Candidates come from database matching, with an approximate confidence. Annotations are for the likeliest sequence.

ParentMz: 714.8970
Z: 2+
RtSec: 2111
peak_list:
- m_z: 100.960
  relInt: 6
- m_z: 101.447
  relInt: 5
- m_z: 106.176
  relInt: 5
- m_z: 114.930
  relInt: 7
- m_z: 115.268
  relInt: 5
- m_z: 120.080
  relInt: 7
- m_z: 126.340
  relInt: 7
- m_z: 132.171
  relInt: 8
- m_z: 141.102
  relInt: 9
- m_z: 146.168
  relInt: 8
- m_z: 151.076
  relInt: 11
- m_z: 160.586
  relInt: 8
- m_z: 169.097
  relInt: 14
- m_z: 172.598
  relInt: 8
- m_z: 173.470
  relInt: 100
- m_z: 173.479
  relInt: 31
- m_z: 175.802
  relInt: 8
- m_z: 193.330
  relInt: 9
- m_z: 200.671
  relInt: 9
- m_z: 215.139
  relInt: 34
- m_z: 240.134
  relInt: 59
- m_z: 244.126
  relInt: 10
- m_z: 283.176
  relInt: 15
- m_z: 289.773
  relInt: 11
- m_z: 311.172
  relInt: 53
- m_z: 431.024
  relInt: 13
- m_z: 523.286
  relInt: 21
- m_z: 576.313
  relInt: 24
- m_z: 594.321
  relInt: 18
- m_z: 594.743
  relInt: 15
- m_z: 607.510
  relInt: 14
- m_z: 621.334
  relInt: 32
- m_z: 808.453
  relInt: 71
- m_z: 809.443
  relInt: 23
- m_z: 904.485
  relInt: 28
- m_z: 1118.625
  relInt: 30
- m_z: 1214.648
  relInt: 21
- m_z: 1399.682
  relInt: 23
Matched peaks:
141.10 → a2+
169.10 → b2+
215.14 → y2+
240.13 → b3+
283.18 → a4+
311.17 → b4+
523.29 → int(PPAEK)
594.32 → int(PPAEKA)
621.33 → b8+
808.45 → y8+
1118.63 → y12+
1214.65 → b14+
Shortlist:
1. APAAPAAAPPAEKAPV [0.90]
Modifications: none
Monoisotopic mass: 1427.7773 Da
Bond coverage: 5 of 15
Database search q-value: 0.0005
Source protein: Histone H1.2 (H1-2, P16403)
Protein positions: 5-20
Observed mass: 1427.779 Da
Order taken from the database: A1-P2, P5-A8, P9-A14, P15-V16

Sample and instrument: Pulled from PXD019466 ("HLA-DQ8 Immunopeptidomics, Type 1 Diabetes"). The sample was prepared from Homo sapiens. Peptides presented by HLA-DQ8 were immunopurified from one EBV-transformed B lymphoblastoid cell line to identify linear, spliced and modified peptides. The design is a single sample split into HPLC fractions, with no comparison between conditions. The sample: material: B lymphoblastoid cells (EBV-transformed), HLA-DQ8 immunopurified peptides; extract: anti-HLA-DQ immunoaffinity, acid elution. No protease step here; the peptides were measured undigested. For these measurements the instrument was Orbitrap Fusion.